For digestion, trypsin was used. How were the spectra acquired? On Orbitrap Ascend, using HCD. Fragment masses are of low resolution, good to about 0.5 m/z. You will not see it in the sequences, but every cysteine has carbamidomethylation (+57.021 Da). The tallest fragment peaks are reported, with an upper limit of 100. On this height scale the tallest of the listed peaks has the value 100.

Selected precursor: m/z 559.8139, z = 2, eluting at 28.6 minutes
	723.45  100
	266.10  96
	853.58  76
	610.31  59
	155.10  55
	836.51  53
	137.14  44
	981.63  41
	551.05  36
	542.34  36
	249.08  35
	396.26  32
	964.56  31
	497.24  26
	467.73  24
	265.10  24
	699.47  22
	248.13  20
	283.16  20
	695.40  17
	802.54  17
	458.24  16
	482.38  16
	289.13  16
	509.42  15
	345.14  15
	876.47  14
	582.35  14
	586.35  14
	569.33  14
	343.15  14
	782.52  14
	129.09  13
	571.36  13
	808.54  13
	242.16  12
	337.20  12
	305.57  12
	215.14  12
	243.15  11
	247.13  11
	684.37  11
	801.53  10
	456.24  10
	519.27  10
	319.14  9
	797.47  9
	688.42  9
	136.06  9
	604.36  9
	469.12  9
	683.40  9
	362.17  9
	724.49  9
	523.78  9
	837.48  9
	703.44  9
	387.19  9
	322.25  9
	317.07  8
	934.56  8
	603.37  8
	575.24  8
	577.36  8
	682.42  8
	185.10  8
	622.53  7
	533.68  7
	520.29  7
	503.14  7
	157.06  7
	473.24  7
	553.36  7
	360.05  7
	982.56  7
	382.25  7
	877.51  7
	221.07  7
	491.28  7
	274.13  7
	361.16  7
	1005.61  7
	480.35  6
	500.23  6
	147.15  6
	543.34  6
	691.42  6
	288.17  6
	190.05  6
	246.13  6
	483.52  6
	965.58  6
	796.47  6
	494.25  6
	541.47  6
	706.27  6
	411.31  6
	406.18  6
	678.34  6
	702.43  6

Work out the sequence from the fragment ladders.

The precursor appears at m/z 559.8139 with charge 2+; its neutral mass is 1117.613 Da.

The y series is read from the C-terminus and starts from water plus a proton (19.018):
y(n) 155.10: +136.08 = a stretch that the mass alone does not identify
y(n) 283.16: +128.06 = K/Q
y(n) 396.26: +113.10 = L/I
y(n) 509.42: +113.16 = L/I
y(n) 622.53: +113.11 = L/I
y(n) 782.52: +159.99 = C(+57.02)
y(n) 853.58: +71.06 = A
y(n) 981.63: +128.05 = K/Q
From the final y ion to the whole peptide (MH+): 136.99 = H

In the b series, reading runs from the N-terminus and begins at a proton (1.007):
b2 266.10: +265.09 = a mass that would fit H + K/Q
b3 337.20: +71.10 = A
b4 497.24: +160.04 = C(+57.02)
b5 610.31: +113.07 = L/I
b6 723.45: +113.14 = L/I
b7 836.51: +113.06 = L/I
b8 964.56: +128.05 = K/Q
Step from the last b ion to MH+ less water: 136.05 = a stretch that the mass alone does not identify

Reading, N- to C-terminus: H(K/Q)ACLLL(K/Q)<gap 136.08> (unresolved stretches are given as masses). L stands for leucine or isoleucine, which have the same mass.

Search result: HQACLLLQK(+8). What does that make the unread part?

- K(+8): calculated 136.109, observed 136.08
Calculated mass 1117.616 Da; observed 1117.613 Da.

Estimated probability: 99%
Annotation: 723.45: b6, 266.10: b2, 853.58: y7, 610.31: b5, 155.10: y1, 836.51: b7, 137.14: y1-18, 981.63: y8, 551.05: prec-18^2, 249.08: b2-17 or b4^2, 396.26: y3, 964.56: b8, 497.24: b4, 248.13: b2-18, 283.16: y2, 695.40: a6, 509.42: y4, 582.35: a5, 782.52: y6, 808.54: a7, 337.20: b3, 319.14: b3-18, 724.49: b6 13C, 837.48: b7 13C, 622.53: y5, 982.56: y8 13C, 965.58: b8 13C